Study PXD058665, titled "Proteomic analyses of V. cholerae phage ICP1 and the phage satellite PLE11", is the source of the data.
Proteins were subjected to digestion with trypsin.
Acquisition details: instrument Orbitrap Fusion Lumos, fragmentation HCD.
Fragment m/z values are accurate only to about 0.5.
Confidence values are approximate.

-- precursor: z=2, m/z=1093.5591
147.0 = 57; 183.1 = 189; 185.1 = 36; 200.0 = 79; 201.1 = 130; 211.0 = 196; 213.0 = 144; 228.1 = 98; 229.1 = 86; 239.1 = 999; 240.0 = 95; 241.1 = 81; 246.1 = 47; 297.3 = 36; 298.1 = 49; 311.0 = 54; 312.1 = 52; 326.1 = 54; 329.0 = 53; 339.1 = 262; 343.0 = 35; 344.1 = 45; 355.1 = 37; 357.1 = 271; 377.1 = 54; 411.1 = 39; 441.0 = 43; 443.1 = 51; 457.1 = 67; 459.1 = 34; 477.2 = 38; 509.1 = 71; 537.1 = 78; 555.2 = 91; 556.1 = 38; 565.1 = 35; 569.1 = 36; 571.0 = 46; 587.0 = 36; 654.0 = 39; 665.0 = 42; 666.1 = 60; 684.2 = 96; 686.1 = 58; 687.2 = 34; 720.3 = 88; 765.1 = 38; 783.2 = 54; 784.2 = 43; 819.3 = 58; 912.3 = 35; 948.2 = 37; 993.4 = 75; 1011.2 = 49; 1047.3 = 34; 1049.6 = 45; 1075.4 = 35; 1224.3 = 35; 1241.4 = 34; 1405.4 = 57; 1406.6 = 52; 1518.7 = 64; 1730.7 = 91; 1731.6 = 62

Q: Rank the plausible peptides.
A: EVQVPDIGGDEVEVTEIMVK (confidence 99%)

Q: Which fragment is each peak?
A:
  147.0 y1
  201.1 a2
  211.0 b2-H2O
  228.1 y2-H2O
  246.1 y2
  329.0 a3
  339.1 b3-H2O
  357.1 b3
  377.1 y3
  720.3 y6
  819.3 y7
  993.4 b10-NH3
  1518.7 y14
  1730.7 y16
  1731.6 y16+i

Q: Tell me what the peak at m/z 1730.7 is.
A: That peak, m/z 1730.7, is y16: the last 16 residues (PDIGGDEVEVTEIMVK), charge 1+.

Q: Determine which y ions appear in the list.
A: y1, y2, y3, y6, y7, y14 and y16.